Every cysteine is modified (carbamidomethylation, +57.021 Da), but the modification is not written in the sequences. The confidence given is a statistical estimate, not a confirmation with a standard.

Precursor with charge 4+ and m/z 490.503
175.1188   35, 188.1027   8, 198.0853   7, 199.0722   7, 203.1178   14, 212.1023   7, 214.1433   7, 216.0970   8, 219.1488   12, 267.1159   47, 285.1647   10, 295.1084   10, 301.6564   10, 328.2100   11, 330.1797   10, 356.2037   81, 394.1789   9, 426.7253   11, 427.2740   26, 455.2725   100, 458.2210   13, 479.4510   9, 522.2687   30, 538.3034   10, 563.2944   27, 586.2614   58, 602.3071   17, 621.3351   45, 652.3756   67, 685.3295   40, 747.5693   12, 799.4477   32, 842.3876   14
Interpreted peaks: [(175.1188, "y1+"), (188.1027, "int NT-CO"), (198.0853, "int NT-H2O"), (216.0970, "int NT"), (285.1647, "b2+"), (301.6564, "b5++"), (328.2100, "a3+"), (356.2037, "b3+"), (427.2740, "a4+"), (455.2725, "b4+"), (602.3071, "b5+"), (652.3756, "y5+"), (799.4477, "y6+")]
Call: RQAVM[Oxidation]NTQNTFYSVKR
Probability correct: 0.90
Matched intensity: 51%; Backbone bonds with an ion: 7 of 15; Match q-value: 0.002

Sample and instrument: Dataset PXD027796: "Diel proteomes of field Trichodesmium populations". Field populations of the nitrogen-fixing cyanobacterium Trichodesmium were sampled over a diel cycle in the subtropical Atlantic to follow day-night oscillations of the proteome. Colonies were collected in biological triplicate at several time points, and the study asks how photosynthesis and nitrogen fixation can occur together during the day. Recorded for this sample: organism: Trichodesmium; material: colonies of mixed morphology; setting: open ocean surface, subtropical Atlantic; extract: SDS protein extract, tryptic digest. Peptides were produced with trypsin as the protease. The measurements were made on Q Exactive HF.